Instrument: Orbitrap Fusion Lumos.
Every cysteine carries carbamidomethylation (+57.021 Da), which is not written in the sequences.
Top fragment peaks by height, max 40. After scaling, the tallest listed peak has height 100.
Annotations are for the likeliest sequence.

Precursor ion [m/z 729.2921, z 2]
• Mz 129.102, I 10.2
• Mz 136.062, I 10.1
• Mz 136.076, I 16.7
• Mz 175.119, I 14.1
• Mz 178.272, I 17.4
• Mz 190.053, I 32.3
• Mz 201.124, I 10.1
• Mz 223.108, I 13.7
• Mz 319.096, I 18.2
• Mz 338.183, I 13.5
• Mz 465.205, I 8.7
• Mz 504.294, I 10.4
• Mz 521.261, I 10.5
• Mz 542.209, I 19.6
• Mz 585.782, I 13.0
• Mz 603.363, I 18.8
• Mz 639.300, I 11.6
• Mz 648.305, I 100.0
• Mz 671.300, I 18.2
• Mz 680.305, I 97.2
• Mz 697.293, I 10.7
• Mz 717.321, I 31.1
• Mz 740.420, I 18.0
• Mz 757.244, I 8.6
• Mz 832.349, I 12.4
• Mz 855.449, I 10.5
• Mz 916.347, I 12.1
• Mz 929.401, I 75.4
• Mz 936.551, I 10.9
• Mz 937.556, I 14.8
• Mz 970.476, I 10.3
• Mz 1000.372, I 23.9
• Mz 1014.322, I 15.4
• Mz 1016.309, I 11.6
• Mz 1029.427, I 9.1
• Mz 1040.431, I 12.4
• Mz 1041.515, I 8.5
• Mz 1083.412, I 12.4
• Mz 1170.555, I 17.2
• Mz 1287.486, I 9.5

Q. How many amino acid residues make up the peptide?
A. 11 residues.

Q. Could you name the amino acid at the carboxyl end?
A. That is arginine (R).

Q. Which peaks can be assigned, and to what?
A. [(175.119, "y1"), (190.053, "b1"), (319.096, "b2"), (504.294, "y4-H3PO4"), (521.261, "y9-H3PO4++"), (585.782, "y10-H3PO4++"), (603.363, "y5-H3PO4"), (680.305, "p-H3PO4++"), (697.293, "p-CH4SO++"), (740.420, "y6-H3PO4"), (757.244, "b6"), (855.449, "y7-H3PO4"), (970.476, "y8-H3PO4"), (1041.515, "y9-H3PO4"), (1170.555, "y10-H3PO4")]

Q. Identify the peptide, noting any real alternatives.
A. (ac)-M(ox)EADDHVS(ph)LFR
Estimated probability: 0.99

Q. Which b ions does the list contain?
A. b1, b2 and b6.